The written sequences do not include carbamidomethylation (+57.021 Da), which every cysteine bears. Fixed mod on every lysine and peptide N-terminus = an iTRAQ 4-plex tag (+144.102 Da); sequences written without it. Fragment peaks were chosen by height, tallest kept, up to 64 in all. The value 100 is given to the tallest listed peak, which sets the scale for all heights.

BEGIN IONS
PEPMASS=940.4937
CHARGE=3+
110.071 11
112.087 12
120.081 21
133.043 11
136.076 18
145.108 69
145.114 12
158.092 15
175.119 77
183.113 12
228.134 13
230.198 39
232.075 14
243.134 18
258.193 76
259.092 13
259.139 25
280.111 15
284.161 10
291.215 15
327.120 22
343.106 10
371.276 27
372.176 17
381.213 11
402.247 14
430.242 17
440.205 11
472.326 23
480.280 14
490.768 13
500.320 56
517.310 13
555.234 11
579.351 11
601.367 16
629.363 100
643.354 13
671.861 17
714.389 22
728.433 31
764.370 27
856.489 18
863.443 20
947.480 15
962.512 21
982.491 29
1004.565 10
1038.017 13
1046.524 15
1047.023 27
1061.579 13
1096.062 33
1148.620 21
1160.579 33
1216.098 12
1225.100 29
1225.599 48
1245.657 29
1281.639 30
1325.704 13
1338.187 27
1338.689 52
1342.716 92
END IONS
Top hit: LLEEVQACFSRPPSVVVSCAGITR
ID confidence: high
Next best: -
Formula: C119[13C]3H203N34[15N]O37S2 | Calculated monoisotopic mass: 2818.4592 Da | Mass error: +0.0 ppm | Intensity explained: 78% | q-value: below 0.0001 | Species: Mus musculus | Neutral mass: 2818.459 Da
Fragment annotation:
* 112.09 = immonium R-NH3
* 120.08 = immonium F
* 133.04 = immonium C(cam)
* 145.11 = whole tag
* 158.09 = y1-NH3
* 175.12 = y1
* 228.13 = VQ internal
* 230.20 = a1
* 232.08 = AC internal
* 243.13 = LE internal
* 258.19 = b1
* 259.09 = EE internal
* 259.14 = y2-NH3
* 284.16 = PSV internal
* 371.28 = b2
* 372.18 = LEE internal
* 381.21 = PPSV internal
* 472.33 = a3
* 480.28 = PPSVV internal
* 500.32 = b3
* 517.31 = y5
* 579.35 = PPSVVV internal
* 601.37 = a4
* 629.36 = b4
* 671.86 = y13++
* 728.43 = b5
* 764.37 = y7
* 856.49 = b6
* 863.44 = y8
* 962.51 = y9
* 982.49 = y18++
* 1038.02 = y19-NH3++
* 1046.52 = y19++
* 1047.02 = y19++ 13C
* 1061.58 = y10
* 1096.06 = y20++
* 1148.62 = y11
* 1160.58 = y21++
* 1225.10 = y22++
* 1225.60 = y22++ 13C
* 1245.66 = y12
* 1281.64 = y23++
* 1342.72 = y13

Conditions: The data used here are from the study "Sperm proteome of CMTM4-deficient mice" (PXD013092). The biological material was derived from Mus musculus. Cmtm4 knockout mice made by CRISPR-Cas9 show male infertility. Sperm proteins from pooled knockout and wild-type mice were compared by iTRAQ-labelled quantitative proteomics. Experimental condition: material: sperm; itraq mix: Cmtm4 knockout and wild type. The digesting enzyme was trypsin. These spectra were measured on Q Exactive.